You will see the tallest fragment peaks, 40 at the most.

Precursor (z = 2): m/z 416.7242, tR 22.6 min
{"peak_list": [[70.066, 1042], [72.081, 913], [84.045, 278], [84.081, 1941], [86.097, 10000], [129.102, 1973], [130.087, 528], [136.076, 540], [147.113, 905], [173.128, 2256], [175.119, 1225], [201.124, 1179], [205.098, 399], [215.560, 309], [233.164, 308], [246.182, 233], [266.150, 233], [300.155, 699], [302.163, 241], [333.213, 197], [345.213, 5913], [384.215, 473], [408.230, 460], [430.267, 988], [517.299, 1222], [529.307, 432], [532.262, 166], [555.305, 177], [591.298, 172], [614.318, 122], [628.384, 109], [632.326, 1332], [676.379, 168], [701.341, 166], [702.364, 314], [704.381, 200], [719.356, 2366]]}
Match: LSDSPSVK - 99%
Mods: none
Calculated monoisotopic mass: 831.4338 Da
Mass error: +0.1 ppm
Protein's organism: Mus musculus
Observed mass: 831.434 Da
Order taken from the database: none
Ion assignments: y1 = 147.113, y2 = 246.182, y3 = 333.213, y4 = 430.267, y5 = 517.299, y6 = 632.326, y7 = 719.356, b2 = 201.124, y1-H2O = 129.102, y1-NH3 = 130.087, y6-H2O = 614.318, y7-H2O = 701.341, a2 = 173.128, immonium P = 70.066, immonium V = 72.081, immonium K-NH3 = 84.081, immonium L/I = 86.097

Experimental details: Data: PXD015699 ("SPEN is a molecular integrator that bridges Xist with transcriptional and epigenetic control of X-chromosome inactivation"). The sample material stems from Mus musculus. Sample details: material: nuclear extract; extract: GFP-trap immunoprecipitate. The digestion used trypsin. Peptides were fragmented with HCD and the spectra were recorded on Q Exactive HF-X.